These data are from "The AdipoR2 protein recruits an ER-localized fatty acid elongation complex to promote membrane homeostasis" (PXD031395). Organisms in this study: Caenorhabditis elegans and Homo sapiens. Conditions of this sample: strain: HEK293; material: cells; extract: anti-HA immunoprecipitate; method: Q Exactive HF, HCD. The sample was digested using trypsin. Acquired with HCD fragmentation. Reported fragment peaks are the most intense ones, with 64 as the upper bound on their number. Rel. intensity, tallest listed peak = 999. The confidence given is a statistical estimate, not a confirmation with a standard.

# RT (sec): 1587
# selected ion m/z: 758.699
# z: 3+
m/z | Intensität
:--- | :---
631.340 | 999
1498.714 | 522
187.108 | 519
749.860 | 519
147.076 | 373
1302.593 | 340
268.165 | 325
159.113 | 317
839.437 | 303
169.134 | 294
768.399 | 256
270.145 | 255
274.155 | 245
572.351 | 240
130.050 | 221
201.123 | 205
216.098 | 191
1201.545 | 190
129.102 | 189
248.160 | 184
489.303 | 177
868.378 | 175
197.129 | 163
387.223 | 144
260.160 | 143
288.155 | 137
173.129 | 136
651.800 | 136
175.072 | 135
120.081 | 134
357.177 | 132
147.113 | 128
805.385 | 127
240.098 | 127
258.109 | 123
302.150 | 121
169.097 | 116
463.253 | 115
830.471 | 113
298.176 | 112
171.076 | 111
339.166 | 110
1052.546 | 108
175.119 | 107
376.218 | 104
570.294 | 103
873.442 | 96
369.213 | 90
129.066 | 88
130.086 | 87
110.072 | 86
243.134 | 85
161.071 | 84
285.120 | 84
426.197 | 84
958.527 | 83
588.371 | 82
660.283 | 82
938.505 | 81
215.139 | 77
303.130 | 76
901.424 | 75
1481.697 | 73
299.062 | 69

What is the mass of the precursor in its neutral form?
M = (m/z − 1.00728) × 3 = 2273.075 Da.

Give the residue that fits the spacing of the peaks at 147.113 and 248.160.
The gap is 101.047, which matches threonine (T), residue mass 101.048.

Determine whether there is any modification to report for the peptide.
Yes, the peptide is modified: methylthio (MMTS) blocking on C12.

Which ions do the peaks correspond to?
y1 +K 147.113, y2 +T 248.160, y4 +TN 463.253, y6 +PA 631.340, y7 +H 768.399, y8 +A 839.437, y9 +V 938.505, y10 +N 1052.546, y11 +C(+45.99) 1201.545, y12 +T 1302.593, y12++ 651.800, y14 +PV 1498.714, y14++ 749.860, b2 +VS 187.108, b4 +VT 387.223, y1-H2O 129.102, y1-NH3 130.086, y14-NH3 1481.697, b2-H2O 169.097, b3-H2O 268.165, b4-H2O 369.213, a2 159.113, int. SS-CO 147.076, int. PV-CO 169.134, int. VT-CO 173.129, int. SS 175.072, int. PV 197.129, int. VT 201.123, int. SQ 216.098, int. PAT 270.145, int. SSQ-H2O 285.120, int. SVT 288.155, int. PVT 298.176, int. SSQ 303.130, int. PVTC(+45.99)NV 660.283, Imm-H 110.072

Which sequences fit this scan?
VSVTSSSQPVTC(+45.99)NVAHPATNTK (99%)

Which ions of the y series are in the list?
y1, y2, y4, y6, y7, y8, y9, y10, y11, y12 and y14.